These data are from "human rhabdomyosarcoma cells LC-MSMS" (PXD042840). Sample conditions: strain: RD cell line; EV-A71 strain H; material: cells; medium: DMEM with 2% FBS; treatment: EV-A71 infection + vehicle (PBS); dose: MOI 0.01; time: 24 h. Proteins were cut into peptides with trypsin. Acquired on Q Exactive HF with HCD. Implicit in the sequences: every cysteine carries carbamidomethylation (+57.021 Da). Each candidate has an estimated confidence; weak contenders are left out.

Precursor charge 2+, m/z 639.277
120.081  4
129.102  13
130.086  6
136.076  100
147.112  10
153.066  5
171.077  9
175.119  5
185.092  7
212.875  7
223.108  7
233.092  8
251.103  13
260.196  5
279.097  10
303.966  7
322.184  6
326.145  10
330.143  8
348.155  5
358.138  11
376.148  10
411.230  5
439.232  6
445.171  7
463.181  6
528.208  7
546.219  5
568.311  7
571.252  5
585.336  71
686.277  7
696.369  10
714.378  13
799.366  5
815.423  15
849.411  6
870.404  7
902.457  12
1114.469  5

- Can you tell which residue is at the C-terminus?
  Lysine (K)

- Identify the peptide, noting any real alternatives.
  YDEAIDCYTK
Probability: 90%
Competing matches: n/a

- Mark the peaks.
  {"y1-H2O": 129.102, "y1-NH3": 130.086, "imm. Y": 136.076, "y1": 147.112, "a2": 251.103, "b2": 279.097, "y4": 571.252, "y5": 686.277, "y6": 799.366, "y7": 870.404, "y9": 1114.469}

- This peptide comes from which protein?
  RNA polymerase II-associated protein 3 (RPAP3, Q9H6T3), residues 149 to 158.